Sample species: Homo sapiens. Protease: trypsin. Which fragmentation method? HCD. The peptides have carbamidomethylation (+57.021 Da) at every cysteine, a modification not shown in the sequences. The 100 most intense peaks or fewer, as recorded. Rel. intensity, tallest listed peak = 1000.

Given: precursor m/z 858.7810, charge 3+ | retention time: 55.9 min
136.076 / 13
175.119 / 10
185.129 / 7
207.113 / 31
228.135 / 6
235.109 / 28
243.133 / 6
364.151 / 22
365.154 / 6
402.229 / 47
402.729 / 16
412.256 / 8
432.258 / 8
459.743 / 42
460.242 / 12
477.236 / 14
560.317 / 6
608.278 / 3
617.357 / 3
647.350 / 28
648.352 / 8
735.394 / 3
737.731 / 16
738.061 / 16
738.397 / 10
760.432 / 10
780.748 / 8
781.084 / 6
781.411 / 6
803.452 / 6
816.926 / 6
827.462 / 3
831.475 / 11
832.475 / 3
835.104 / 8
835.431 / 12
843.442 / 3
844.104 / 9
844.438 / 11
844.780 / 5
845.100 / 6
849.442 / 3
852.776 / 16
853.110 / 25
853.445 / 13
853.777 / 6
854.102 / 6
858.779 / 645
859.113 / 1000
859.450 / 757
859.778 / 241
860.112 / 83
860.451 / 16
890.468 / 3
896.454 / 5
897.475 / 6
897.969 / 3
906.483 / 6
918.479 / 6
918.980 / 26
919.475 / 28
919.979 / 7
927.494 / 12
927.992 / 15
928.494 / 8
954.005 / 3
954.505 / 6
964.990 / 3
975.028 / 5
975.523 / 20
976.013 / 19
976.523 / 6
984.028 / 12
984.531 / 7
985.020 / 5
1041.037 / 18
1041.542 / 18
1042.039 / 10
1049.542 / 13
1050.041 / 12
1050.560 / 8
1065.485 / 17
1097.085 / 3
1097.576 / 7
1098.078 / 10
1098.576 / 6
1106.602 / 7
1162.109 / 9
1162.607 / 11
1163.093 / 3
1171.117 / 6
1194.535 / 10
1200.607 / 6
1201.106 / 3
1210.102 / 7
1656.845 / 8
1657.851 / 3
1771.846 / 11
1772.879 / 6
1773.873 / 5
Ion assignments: {"175.119": "y1", "432.258": "y4", "647.350": "y7", "803.452": "y8", "402.229": "y8++", "918.479": "y9", "459.743": "y9++", "927.494": "y17++", "984.028": "y18++", "1049.542": "y19++", "737.731": "y20+++", "780.748": "y21+++", "835.104": "y22+++", "235.109": "b2", "364.151": "b3", "477.236": "b4", "608.278": "b5", "1656.845": "b14", "1200.607": "b22++", "735.394": "y14-NH3++", "816.926": "y15-NH3++", "890.468": "y16-NH3++", "918.980": "y17-NH3++", "975.028": "y18-H2O++", "975.523": "y18-NH3++", "1041.037": "y19-NH3++", "1097.085": "y20-H2O++", "1097.576": "y20-NH3++", "1162.109": "y21-NH3++", "1163.093": "b21-H2O++", "207.113": "a2", "852.776": "prec-H2O+++", "858.779": "prec+++", "243.133": "internal EL", "136.076": "immonium Y", "365.154": "b3 M+1", "402.729": "y8++ M+1", "460.242": "y9++ M+1", "648.352": "y7 M+1", "738.061": "y20+++ M+1", "738.397": "y20+++ M+2", "781.084": "y21+++ M+1", "781.411": "y21+++ M+2", "835.431": "y22+++ M+1", "853.110": "prec-H2O+++ M+1", "853.445": "prec-H2O+++ M+2", "853.777": "prec-H2O+++ M+3", "859.113": "prec+++ M+1", "859.450": "prec+++ M+2", "859.778": "prec+++ M+3", "919.475": "y17-NH3++ M+1", "919.979": "y17-NH3++ M+2", "927.992": "y17++ M+1", "928.494": "y17++ M+2", "984.531": "y18++ M+1", "1041.542": "y19-NH3++ M+1", "1042.039": "y19-NH3++ M+2", "1050.041": "y19++ M+1", "1098.078": "y20-NH3++ M+1", "1098.576": "y20-NH3++ M+2", "1162.607": "y21-NH3++ M+1", "1201.106": "b22++ M+1", "1657.851": "b14 M+1"}
Putative IDs: {"AYELMLGFYGIRLEDRGTGTVGR": "very high, 99%"}
Mods: none
Chemical formula: C114H180N32O34S
Precursor mass error: +5.9 ppm
Taxon: Homo sapiens
Observed mass: 2573.321 Da
Order not fixed by the main ion series: G7-E14, G17-G19, T20-G22